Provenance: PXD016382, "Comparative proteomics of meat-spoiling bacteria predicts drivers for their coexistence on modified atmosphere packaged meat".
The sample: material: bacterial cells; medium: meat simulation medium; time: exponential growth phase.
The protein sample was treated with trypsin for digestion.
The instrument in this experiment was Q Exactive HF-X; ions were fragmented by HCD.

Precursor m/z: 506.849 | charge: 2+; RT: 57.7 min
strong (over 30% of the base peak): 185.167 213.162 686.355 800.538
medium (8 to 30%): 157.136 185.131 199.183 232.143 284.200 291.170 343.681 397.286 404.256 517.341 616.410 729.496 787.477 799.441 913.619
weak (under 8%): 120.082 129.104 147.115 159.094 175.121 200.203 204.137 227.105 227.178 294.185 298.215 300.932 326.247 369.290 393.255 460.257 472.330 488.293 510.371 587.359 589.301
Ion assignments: y1-H2O = 129.104 | y1 = 147.115 | internal LA-CO = 157.136 | internal LA = 185.131 | a2 = 185.167 | internal LI-CO = 199.183 | y2 = 204.137 | b2 = 213.162 | internal LI = 227.178 | b3 = 284.200 | y3 = 291.170 | internal LAL = 298.215 | internal LVL = 326.247 | a4 = 369.290 | b4 = 397.286 | y4 = 404.256 | y5 = 517.341 | y6 = 616.410 | y7 = 729.496 | y8 = 800.538 | y9 = 913.619
Peptide: VLALVLISGK
Probability: 0.99
Modified residues: none | Formula: C48H89N11O12 | Calculated monoisotopic mass: 1011.6692 Da | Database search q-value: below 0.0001 | Source protein: Aminopeptidase P family protein (KII88_07060, A0AB35G0I1) | Location: 43-52 | Species: Leuconostoc gelidum | Stretches of unproven order: none